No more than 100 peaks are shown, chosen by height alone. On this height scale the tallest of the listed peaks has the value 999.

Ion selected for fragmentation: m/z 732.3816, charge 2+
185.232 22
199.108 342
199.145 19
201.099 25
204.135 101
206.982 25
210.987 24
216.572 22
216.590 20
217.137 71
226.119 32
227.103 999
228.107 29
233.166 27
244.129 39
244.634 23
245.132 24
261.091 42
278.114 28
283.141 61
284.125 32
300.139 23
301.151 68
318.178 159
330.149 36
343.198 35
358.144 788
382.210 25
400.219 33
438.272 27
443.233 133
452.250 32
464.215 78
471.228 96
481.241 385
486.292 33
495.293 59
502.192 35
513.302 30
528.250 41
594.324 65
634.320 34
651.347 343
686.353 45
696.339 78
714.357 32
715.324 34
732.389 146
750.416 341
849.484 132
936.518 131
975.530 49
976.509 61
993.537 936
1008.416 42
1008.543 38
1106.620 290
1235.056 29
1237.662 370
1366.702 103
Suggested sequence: PEMIGSVVGIYNGK, probability 0.99
Modifications: none | Precursor mass error: -0.2 ppm | Bonds covered: 12 of 13 | Protein match: Small ribosomal subunit protein uS19 (RPS15, Q01855) | Location: 87-100 | Precursor neutral mass: 1462.749 Da | Residues whose order the peaks leave open: G13-K14
Ions assigned:
227.103 b2
993.537 y10
358.144 b3
481.241 y4
1237.662 y12
651.347 y6
199.108 a2
750.416 y7
1106.620 y11
318.178 y3
443.233 a4
849.484 y8
936.518 y9
1366.702 y13
204.135 y2
471.228 b4
696.339 b7-H2O
464.215 y4-NH3
217.137 int. MI-CO
301.151 y3-NH3
594.324 y5
976.509 y10-NH3
975.530 y10-H2O
686.353 a7
261.091 int. EM
528.250 b5
244.129 int. GSV
330.149 a3
343.198 int. GSVV
634.320 y6-NH3
226.119 int. GSV-H2O
714.357 b7
228.107 b2 13C
278.114 int. YN
245.132 int. MI
199.145 int. VV

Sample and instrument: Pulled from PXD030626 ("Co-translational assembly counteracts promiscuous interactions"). The sample material stems from Saccharomyces cerevisiae. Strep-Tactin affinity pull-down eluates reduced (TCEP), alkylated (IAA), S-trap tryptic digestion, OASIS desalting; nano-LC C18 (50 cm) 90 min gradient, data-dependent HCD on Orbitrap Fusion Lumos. Conditions of this sample: material: affinity pull-down eluate. Cleavage enzyme: trypsin. The instrument used was Orbitrap Fusion Lumos. Fragment peaks have been charge-reduced to 1+ wherever their charge could be determined.